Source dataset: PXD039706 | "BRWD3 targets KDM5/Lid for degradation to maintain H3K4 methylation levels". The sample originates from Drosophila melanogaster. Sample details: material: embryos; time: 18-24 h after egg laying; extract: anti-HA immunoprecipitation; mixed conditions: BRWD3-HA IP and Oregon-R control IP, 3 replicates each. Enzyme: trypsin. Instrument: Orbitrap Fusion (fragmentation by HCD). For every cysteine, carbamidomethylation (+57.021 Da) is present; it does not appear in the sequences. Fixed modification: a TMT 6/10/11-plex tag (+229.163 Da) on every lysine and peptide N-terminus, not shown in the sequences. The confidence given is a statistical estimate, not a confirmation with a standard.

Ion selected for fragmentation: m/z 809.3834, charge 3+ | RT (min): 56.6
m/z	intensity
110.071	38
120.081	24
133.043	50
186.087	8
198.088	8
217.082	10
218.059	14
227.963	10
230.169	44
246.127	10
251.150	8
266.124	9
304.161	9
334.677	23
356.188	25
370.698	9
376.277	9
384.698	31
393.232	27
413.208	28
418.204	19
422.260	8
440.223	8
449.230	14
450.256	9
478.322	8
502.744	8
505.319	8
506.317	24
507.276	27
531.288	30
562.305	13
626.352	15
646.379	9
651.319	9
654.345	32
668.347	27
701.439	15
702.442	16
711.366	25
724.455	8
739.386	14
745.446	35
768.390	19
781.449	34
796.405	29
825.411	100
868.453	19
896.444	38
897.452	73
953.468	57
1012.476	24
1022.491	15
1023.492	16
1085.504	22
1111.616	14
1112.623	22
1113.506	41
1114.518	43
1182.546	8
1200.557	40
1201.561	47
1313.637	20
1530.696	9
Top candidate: GYGFGGGAGCLSTDTGAHLNRE (99%)
Modified residues: only the fixed ones | Elemental formula: C99[13C]4H157N30[15N]O35S | Error: +0.0 ppm | Matched intensity: 71% | Bonds covered: 18 of 21 | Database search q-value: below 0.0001 | Neutral mass: 2425.128 Da
Peak labels:
- y2, 304.161
- y3, 418.204
- y4, 531.288
- y5, 668.347
- y5^2, 334.677
- y6, 739.386
- y7, 796.405
- y8, 897.452
- y8^2, 449.230
- y9, 1012.476
- y11, 1200.557
- y14, 1530.696
- b2, 450.256
- b3, 507.276
- b4, 654.345
- b5, 711.366
- b6, 768.390
- b7, 825.411
- b8, 896.444
- b9, 953.468
- b10, 1113.506
- y5-NH3, 651.319
- y8-H2O^2, 440.223
- y11-H2O, 1182.546
- a2, 422.260
- a4, 626.352
- a8, 868.453
- a10, 1085.504
- GGA internal, 186.087
- TD internal, 217.082
- GC internal, 218.059
- HL internal, 251.150
- GAH internal, 266.124
- imm(H), 110.071
- imm(F), 120.081
- imm(C(cam)), 133.043
- cleaved tag, 230.169
- b10 iso1, 1114.518
- y11 iso1, 1201.561